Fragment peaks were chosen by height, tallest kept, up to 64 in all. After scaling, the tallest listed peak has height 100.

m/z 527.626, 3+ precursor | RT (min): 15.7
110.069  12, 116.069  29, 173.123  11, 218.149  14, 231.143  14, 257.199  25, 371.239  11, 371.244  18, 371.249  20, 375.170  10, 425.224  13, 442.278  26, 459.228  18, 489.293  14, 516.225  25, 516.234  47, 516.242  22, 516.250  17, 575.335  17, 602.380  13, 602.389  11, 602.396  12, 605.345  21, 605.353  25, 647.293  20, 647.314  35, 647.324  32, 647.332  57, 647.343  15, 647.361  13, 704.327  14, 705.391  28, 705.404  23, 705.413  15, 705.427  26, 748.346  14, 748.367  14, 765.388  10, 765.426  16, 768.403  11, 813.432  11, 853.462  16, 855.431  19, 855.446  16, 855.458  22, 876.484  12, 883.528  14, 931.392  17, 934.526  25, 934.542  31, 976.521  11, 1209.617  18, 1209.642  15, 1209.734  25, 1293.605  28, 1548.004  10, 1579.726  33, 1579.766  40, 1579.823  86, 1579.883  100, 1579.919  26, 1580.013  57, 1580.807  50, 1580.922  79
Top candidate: LFRDDTKCLASIAK
Est. probability: 0.90
Alternatives: -
Modified residues: none; Formula: C69H117N19O21S; Matched intensity: 10%; Backbone bonds with an ion: 6 of 13; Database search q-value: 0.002; Source protein: Serotransferrin (TF, Q29443); Position in protein: 656-669; Protein's organism: Bos taurus; Neutral mass: 1579.856 Da; Order not shown by the fragments: L1-D5, A10-I12, A13-K14
Labelled peaks: [(218.149, "y2"), (489.293, "y5"), (602.389, "y6"), (647.314, "b5"), (705.391, "y7"), (748.367, "b6"), (876.484, "b7"), (934.542, "y9")]

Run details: The sample comes from Homo sapiens. Digestion protocol: none (no protease). Analysis was carried out on TripleTOF 5600.